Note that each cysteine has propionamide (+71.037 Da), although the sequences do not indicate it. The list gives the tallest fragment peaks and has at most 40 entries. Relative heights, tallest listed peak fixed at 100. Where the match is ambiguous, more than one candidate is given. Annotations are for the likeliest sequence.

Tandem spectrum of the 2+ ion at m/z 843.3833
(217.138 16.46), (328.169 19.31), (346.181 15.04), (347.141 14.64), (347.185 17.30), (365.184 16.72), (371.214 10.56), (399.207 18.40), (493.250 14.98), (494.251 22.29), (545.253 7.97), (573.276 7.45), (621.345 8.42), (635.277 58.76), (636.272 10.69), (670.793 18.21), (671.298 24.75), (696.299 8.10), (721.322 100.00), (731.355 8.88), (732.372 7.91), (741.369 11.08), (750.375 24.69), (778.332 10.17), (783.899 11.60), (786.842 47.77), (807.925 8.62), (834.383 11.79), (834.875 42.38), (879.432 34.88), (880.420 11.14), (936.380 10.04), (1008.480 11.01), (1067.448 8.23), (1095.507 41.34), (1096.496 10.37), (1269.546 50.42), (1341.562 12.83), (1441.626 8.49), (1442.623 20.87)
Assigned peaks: y(3) = 365.18, y(4) = 493.25, y(5) = 621.35, y(6) = 750.38, y(7) = 879.43, y(8) = 1008.48, y(9) = 1095.51, y(10) = 1269.55, y(10)++ = 635.28, y(11)++ = 670.79, y(12) = 1441.63, y(12)++ = 721.32, y(13)++ = 786.84, b(3) = 346.18, b(8) = 936.38, y(6)-H2O = 732.37, y(13)-NH3++ = 778.33, b(3)-H2O = 328.17, b(4)-H2O = 399.21, b(12)-NH3++ = 696.30, a(2) = 217.14, precursor-H2O++ = 834.38, precursor-NH3++ = 834.88, internal TAC = 347.14, y(11)++ M+1 = 671.30
ID: IMTACSEEEKQSMK (99%)
Molecular formula: C67H116N18O26S3
Monoisotopic mass: 1684.7470 Da
Mass error: +3.0 ppm
Intensity explained: 78%
Cleavages seen: 11 of 13
Taxon: Homo sapiens
Neutral mass: 1684.752 Da
Order not shown by the fragments: S12-K14

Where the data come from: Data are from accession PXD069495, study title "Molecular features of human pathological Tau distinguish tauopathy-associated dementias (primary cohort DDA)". Species sampled: Homo sapiens. Sample conditions: material: cerebral cortex; clinical group: Alzheimer disease; extract: sarkosyl-insoluble fraction. The sample was digested using trypsin. Spectra from timsTOF Pro.